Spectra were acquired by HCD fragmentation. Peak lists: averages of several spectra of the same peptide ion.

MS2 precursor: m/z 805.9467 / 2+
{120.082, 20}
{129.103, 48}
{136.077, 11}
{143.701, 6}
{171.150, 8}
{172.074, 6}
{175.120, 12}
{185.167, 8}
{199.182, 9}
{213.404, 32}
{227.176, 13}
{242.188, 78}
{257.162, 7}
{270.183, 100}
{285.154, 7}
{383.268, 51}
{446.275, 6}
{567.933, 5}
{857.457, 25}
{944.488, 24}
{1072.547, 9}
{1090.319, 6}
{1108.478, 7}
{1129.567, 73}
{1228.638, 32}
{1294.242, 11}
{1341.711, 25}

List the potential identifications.
[+57.0215]-VLLVGQSPNAELSAR, probability 99%

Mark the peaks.
175.120 is y1; 446.275 is y4; 857.457 is y8; 944.488 is y9; 1072.547 is y10; 1129.567 is y11; 1228.638 is y12; 1341.711 is y13; 270.183 is b2; 383.268 is b3; 129.103 is a1; 242.188 is a2; 199.182 is int. LL-CO; 227.176 is int. LL; 285.154 is int. VGQ